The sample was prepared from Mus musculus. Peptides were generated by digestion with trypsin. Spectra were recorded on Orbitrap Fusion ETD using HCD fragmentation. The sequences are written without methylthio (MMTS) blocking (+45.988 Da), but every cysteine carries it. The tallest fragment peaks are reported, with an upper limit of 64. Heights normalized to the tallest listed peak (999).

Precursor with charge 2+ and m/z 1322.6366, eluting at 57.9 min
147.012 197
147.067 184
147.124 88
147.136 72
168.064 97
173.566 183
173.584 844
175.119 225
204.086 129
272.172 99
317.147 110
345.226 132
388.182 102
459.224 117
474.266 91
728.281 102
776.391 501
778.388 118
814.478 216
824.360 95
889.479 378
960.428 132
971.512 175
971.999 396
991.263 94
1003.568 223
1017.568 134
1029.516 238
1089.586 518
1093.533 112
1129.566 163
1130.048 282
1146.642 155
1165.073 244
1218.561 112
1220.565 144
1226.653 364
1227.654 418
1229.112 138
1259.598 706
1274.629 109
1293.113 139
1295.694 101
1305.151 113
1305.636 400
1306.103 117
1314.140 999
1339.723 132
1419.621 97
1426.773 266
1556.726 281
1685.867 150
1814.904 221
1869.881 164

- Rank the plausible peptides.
  STQAAEDKEEESLHSIISNTEAVR
Confidence in the match: secure

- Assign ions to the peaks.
  175.12: y1
317.15: b3
345.23: y3
388.18: b4
459.22: b5
474.27: y4
776.39: y7
889.48: y8
960.43: b9
971.51: y17²⁺
1089.59: y10
1093.53: y19²⁺
1226.65: y11
1227.65: y11 isotope
1314.14: precursor-NH3²⁺
1339.72: y12
1426.77: y13

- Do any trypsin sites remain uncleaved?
  missed=1; after K8.

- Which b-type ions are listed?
  b3, b4, b5 and b9.

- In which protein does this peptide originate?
  Heat shock protein 75 kDa, mitochondrial (Trap1, Q9CQN1), residues 61 to 84.

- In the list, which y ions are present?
  y1, y3, y4, y7, y8, y10, y11, y12, y13, y17 and y19.